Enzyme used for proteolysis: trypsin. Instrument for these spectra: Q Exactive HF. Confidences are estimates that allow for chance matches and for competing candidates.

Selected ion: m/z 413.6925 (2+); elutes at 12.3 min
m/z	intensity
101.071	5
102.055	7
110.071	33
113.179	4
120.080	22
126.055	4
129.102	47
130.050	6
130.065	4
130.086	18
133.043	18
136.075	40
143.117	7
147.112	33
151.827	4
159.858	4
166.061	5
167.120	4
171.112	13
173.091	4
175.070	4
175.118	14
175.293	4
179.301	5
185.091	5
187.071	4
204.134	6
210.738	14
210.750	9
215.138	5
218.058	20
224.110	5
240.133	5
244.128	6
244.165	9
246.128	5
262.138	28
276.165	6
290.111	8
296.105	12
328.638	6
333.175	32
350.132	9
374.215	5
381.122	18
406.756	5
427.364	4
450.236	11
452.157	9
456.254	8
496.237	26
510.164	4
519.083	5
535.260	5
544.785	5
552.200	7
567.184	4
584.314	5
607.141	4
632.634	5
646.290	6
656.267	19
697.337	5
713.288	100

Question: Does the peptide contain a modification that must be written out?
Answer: Yes, specifically carbamidomethylation on C3.

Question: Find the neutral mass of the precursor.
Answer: Neutral mass: 825.370 Da; formula: (m/z − 1.00728) × 2.

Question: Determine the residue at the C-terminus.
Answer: It is lysine (K).

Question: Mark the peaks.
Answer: 129.10 y1-18; 130.09 y1-17; 133.04 imm C(cam); 136.08 imm Y; 143.12 a2; 147.11 y1; 171.11 b2; 187.07 int. AD; 218.06 int. GC(cam); 244.13 y2-18; 262.14 y2; 328.64 y5^2; 333.18 y3; 350.13 int. YAD; 381.12 int. GC(cam)Y; 452.16 int. GC(cam)YA; 496.24 y4; 510.16 int. C(cam)YAD; 656.27 y5; 713.29 y6

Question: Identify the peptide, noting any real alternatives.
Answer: LGC(cam)YADK
Chance of being right: 99%
Not ruled out: none

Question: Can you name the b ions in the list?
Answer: b2.